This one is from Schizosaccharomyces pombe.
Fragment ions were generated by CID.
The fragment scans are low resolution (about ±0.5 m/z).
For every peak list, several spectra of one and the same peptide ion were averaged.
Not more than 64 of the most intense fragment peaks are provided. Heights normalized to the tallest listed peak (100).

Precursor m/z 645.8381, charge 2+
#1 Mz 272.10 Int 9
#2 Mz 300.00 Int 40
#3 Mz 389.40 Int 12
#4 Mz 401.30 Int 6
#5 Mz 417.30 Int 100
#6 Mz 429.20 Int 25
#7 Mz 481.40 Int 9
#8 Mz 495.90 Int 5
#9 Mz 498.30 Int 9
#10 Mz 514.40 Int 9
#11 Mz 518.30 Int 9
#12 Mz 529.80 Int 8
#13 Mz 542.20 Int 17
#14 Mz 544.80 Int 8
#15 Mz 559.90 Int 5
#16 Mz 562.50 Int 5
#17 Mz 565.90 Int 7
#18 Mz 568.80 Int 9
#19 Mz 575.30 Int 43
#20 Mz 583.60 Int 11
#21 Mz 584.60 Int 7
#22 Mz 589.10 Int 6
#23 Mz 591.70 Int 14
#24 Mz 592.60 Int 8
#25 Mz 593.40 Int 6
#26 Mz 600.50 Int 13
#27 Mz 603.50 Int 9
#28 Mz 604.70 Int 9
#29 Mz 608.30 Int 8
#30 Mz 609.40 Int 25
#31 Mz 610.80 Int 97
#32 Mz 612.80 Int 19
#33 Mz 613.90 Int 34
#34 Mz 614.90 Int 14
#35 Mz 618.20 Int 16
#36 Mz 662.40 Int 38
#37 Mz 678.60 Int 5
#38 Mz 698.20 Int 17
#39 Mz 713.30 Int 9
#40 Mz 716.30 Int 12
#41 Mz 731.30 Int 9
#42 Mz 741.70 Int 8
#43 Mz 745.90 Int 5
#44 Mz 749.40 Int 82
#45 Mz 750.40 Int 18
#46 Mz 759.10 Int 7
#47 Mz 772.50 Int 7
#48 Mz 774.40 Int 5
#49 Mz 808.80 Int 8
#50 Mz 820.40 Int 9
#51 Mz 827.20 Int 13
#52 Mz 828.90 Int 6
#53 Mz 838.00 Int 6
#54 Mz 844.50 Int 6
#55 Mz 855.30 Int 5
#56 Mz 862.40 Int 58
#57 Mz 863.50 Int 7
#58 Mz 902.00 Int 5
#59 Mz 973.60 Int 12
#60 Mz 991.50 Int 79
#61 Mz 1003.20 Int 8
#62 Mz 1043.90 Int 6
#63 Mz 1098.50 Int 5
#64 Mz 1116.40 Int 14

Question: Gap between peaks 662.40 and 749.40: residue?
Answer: The gap equals 87.00 and corresponds to serine (S), which has a residue mass of 87.03.

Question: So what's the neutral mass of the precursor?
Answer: The m/z less the proton mass (1.00728), all multiplied by 2, is 1289.662 Da.

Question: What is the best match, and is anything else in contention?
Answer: LWELSSGETIR, probability 0.99

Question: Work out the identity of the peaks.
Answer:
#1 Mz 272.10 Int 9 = a2
#2 Mz 300.00 Int 40 = b2
#3 Mz 389.40 Int 12 = unknown
#4 Mz 401.30 Int 6 = a3
#5 Mz 417.30 Int 100 = unknown
#6 Mz 429.20 Int 25 = b3
#7 Mz 481.40 Int 9 = unknown
#8 Mz 495.90 Int 5 = unknown
#9 Mz 498.30 Int 9 = unknown
#10 Mz 514.40 Int 9 = unknown
#11 Mz 518.30 Int 9 = y4
#12 Mz 529.80 Int 8 = unknown
#13 Mz 542.20 Int 17 = b4
#14 Mz 544.80 Int 8 = unknown
#15 Mz 559.90 Int 5 = unknown
#16 Mz 562.50 Int 5 = unknown
#17 Mz 565.90 Int 7 = unknown
#18 Mz 568.80 Int 9 = unknown
#19 Mz 575.30 Int 43 = y5
#20 Mz 583.60 Int 11 = unknown
#21 Mz 584.60 Int 7 = unknown
#22 Mz 589.10 Int 6 = unknown
#23 Mz 591.70 Int 14 = unknown
#24 Mz 592.60 Int 8 = unknown
#25 Mz 593.40 Int 6 = unknown
#26 Mz 600.50 Int 13 = unknown
#27 Mz 603.50 Int 9 = unknown
#28 Mz 604.70 Int 9 = unknown
#29 Mz 608.30 Int 8 = unknown
#30 Mz 609.40 Int 25 = unknown
#31 Mz 610.80 Int 97 = unknown
#32 Mz 612.80 Int 19 = unknown
#33 Mz 613.90 Int 34 = unknown
#34 Mz 614.90 Int 14 = unknown
#35 Mz 618.20 Int 16 = unknown
#36 Mz 662.40 Int 38 = y6
#37 Mz 678.60 Int 5 = unknown
#38 Mz 698.20 Int 17 = unknown
#39 Mz 713.30 Int 9 = unknown
#40 Mz 716.30 Int 12 = b6
#41 Mz 731.30 Int 9 = unknown
#42 Mz 741.70 Int 8 = unknown
#43 Mz 745.90 Int 5 = unknown
#44 Mz 749.40 Int 82 = y7
#45 Mz 750.40 Int 18 = y7 isotope
#46 Mz 759.10 Int 7 = unknown
#47 Mz 772.50 Int 7 = unknown
#48 Mz 774.40 Int 5 = unknown
#49 Mz 808.80 Int 8 = unknown
#50 Mz 820.40 Int 9 = unknown
#51 Mz 827.20 Int 13 = unknown
#52 Mz 828.90 Int 6 = unknown
#53 Mz 838.00 Int 6 = unknown
#54 Mz 844.50 Int 6 = y8-H2O
#55 Mz 855.30 Int 5 = unknown
#56 Mz 862.40 Int 58 = y8
#57 Mz 863.50 Int 7 = y8 isotope
#58 Mz 902.00 Int 5 = unknown
#59 Mz 973.60 Int 12 = unknown
#60 Mz 991.50 Int 79 = y9
#61 Mz 1003.20 Int 8 = unknown
#62 Mz 1043.90 Int 6 = unknown
#63 Mz 1098.50 Int 5 = b10-H2O
#64 Mz 1116.40 Int 14 = b10

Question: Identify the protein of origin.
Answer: Target of rapamycin complex subunit wat1 (pop3, O74184), residues 285 to 295.

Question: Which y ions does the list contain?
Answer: y4, y5, y6, y7, y8 and y9.